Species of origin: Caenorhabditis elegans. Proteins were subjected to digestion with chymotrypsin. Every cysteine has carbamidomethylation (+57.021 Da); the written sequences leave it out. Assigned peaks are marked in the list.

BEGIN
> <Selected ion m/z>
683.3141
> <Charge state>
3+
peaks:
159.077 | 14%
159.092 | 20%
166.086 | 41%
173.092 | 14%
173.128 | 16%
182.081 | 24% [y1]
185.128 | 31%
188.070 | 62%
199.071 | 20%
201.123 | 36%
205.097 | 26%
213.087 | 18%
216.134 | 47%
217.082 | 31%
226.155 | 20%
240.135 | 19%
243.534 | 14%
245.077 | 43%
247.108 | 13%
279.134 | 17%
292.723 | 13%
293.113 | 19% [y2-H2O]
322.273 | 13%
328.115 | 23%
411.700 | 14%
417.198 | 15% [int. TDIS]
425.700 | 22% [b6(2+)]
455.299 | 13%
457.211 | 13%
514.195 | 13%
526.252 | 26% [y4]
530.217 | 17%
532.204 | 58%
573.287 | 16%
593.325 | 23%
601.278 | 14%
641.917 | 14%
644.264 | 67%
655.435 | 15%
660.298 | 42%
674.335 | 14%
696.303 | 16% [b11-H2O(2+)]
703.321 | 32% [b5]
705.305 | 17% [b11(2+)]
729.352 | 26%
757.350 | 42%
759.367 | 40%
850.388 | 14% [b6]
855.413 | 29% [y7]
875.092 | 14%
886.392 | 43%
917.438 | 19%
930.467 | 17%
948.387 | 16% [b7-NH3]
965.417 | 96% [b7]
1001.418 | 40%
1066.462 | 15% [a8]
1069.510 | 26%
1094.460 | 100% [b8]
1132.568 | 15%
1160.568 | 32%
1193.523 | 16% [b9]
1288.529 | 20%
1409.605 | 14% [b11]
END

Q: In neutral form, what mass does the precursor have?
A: 2046.920 Da, found by subtracting 1.00728 from the m/z and multiplying the difference by 3.

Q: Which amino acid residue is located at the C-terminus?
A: Y = tyrosine.

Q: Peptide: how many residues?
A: Residue count: 16.

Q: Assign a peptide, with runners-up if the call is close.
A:
1. KRCEEFDEVTDISKEY | 99%

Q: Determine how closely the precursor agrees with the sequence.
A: 0.0 ppm, based on a calculated m/z of 683.3141.

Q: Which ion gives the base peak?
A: Peak at m/z 1094.460, assigned b8: the first 8 residues (KRCEEFDE), charge 1+.